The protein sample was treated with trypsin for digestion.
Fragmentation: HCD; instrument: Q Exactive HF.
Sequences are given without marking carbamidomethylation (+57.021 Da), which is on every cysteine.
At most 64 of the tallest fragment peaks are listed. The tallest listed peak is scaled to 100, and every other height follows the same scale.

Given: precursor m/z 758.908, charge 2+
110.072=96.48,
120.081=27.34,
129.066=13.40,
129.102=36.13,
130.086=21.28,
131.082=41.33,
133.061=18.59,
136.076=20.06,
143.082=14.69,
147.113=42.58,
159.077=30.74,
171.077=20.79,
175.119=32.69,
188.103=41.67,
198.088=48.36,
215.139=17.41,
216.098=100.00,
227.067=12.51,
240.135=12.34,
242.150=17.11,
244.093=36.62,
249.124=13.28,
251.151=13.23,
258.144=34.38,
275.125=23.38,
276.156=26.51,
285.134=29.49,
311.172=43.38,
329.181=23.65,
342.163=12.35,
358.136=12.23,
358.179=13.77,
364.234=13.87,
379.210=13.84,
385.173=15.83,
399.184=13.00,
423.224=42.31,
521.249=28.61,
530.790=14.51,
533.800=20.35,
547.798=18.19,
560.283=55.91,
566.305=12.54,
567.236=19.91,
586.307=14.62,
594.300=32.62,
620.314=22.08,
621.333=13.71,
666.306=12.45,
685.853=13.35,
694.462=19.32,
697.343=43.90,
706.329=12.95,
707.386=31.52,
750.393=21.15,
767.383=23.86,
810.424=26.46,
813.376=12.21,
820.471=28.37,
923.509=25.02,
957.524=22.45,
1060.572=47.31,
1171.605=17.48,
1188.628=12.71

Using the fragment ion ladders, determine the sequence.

Precursor: m/z 758.908; charge: 2+; neutral mass: 1515.801 Da.

y series, read from the C-terminus, starting from water plus a proton (19.018):
y1 147.113: +128.095 = K
y2 276.156: +129.043 = E
y3 423.224: +147.068 = F
y4 560.283: +137.059 = H
y5 697.343: +137.060 = H
y6 810.424: +113.081 = L/I
y7 923.509: +113.085 = L/I
y8 1060.572: +137.063 = H
y9 1188.628: +128.056 = Q
Taking the last y ion from MH+ leaves 328.18 = an unread stretch

Start at 1.007 (a proton) and follow the b series from the N-terminus:
b2 216.098: +215.091 = perhaps N + T, or Q + S (order unknown)
b3 329.181: +113.083 = L/I
b5 594.300: +265.119 = perhaps H + Q (order unknown)
b6 707.386: +113.086 = L/I
b7 820.471: +113.085 = L/I
b8 957.524: +137.053 = H

Result: {215.091}LQHLLHHFEK, incomplete where a mass is shown. Any L could be I.

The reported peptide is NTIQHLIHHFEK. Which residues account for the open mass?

Gap 215.091 -> NT (215.091)
The whole peptide comes to 1515.795 Da, against 1515.801 measured.

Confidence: almost certain
What each peak is: 110.07 [imm(H)], 120.08 [imm(F)], 129.10 [y1-H2O], 130.09 [y1-NH3], 147.11 [y1], 188.10 [a2], 198.09 [b2-H2O], 215.14 [internal-TI], 216.10 [b2], 242.15 [internal-IQ], 251.15 [internal-HL], 258.14 [y2-H2O], 275.13 [internal-HH], 276.16 [y2], 285.13 [internal-HF], 311.17 [b3-H2O], 329.18 [b3], 364.23 [internal-HLI], 379.21 [internal-IQH], 423.22 [y3], 530.79 [y8++], 547.80 [b9++], 560.28 [y4], 566.31 [a5], 586.31 [y9-NH3++], 594.30 [b5], 621.33 [b10++], 685.85 [b11++], 697.34 [y5], 707.39 [b6], 750.39 [precursor-NH3++], 810.42 [y6], 820.47 [b7], 923.51 [y7], 957.52 [b8], 1060.57 [y8], 1171.61 [y9-NH3], 1188.63 [y9]